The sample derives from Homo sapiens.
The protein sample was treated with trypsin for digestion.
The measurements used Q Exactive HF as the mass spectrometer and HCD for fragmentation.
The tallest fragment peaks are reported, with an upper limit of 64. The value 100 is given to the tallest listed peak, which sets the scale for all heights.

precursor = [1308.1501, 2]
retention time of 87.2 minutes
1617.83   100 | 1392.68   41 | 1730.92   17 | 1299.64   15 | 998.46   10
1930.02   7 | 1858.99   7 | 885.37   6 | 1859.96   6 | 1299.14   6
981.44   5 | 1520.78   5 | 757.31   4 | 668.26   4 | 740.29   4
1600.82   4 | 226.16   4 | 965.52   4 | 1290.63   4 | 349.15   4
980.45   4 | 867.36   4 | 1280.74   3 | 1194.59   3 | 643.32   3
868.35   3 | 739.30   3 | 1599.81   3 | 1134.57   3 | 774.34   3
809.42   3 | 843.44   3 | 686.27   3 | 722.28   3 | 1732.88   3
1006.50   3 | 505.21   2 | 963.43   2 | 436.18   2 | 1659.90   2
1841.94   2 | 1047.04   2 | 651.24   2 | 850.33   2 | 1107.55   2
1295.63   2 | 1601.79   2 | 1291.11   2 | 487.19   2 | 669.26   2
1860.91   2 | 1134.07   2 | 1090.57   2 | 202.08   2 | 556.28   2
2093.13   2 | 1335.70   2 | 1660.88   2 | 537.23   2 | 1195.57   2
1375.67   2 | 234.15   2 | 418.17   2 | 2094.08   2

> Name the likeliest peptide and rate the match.
NSFSSYAQLPKPTSTYSLSSFFR 0.99

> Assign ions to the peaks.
{"556.28": "y4", "643.32": "y5", "843.44": "y7", "1006.50": "y8", "1107.55": "y9", "1194.59": "y10", "1295.63": "y11", "1392.68": "y12", "1520.78": "y13", "1617.83": "y14", "809.42": "y14(2+)", "1730.92": "y15", "1858.99": "y16", "1930.02": "y17", "965.52": "y17(2+)", "1047.04": "y18(2+)", "1090.57": "y19(2+)", "1134.07": "y20(2+)", "202.08": "b2", "349.15": "b3", "436.18": "b4", "686.27": "b6", "757.31": "b7", "885.37": "b8", "998.46": "b9", "1375.67": "y12-NH3", "1599.81": "y14-H2O", "1600.82": "y14-NH3", "1841.94": "y16-NH3", "418.17": "b4-H2O", "505.21": "b5-H2O", "668.26": "b6-H2O", "669.26": "b6-NH3", "739.30": "b7-H2O", "740.29": "b7-NH3", "867.36": "b8-H2O", "868.35": "b8-NH3", "980.45": "b9-H2O", "981.44": "b9-NH3", "1299.14": "parent-H2O(2+)", "1299.64": "parent-NH3(2+)", "226.16": "int(PK)", "1134.57": "y20(2+)+i"}